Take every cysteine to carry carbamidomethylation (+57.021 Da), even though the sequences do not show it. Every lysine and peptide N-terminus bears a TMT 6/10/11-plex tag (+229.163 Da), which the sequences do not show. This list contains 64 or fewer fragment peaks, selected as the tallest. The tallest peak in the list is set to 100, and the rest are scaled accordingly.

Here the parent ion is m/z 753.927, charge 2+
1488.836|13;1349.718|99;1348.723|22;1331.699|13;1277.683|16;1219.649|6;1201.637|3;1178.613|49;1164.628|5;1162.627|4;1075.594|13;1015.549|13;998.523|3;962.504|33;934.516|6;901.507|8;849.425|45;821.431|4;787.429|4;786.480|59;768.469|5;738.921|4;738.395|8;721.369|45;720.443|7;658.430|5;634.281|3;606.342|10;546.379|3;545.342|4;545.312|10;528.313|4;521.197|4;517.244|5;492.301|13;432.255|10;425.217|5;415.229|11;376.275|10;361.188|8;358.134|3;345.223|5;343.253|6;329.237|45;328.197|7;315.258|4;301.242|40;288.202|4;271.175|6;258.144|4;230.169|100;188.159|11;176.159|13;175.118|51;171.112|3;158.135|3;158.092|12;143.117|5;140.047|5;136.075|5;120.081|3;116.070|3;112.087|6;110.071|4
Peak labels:
immonium R-17 112.087
immonium Y 136.075
internal-GL-28 143.117
y1-17 158.092
internal-GL 171.112
y1 175.118
cleaved tag 230.169
internal-ISG 258.144
y2-17 271.175
y2 288.202
a1 301.242
y3-17 328.197
b1 329.237
y3 345.223
internal-NDQ 358.134
y4-17 415.229
y4 432.255
b2 492.301
internal-YNDQ 521.197
y5-17 528.313
y5 545.342
b3 606.342
b4 721.369
y7-18 768.469
y7 786.480
a5 821.431
b5 849.425
y8 901.507
a6 934.516
b6 962.504
y9-17 998.523
y9 1015.549
b7 1075.594
b8 1162.627
y10 1178.613
b9-18 1201.637
b9 1219.649
Possible peptides:
1. VYNDQIISGLR	99%
Calculated monoisotopic mass: 1505.8405 Da; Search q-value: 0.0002; Protein match: Rho GDP-dissociation inhibitor 3 (NEMVEDRAFT_v1g170702, A7SHH6); Organism: Nematostella vectensis; Residues the ladder does not order: none

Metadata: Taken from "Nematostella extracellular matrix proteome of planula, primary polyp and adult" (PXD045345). The sample was prepared from Nematostella vectensis. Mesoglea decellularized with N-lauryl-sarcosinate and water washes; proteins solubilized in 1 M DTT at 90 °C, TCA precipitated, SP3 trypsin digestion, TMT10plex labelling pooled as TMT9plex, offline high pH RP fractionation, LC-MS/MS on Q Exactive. Sample details: material: decellularized mesoglea (extracellular matrix). Proteins were cut into peptides with trypsin. The mass spectrometer used for acquisition was Q Exactive.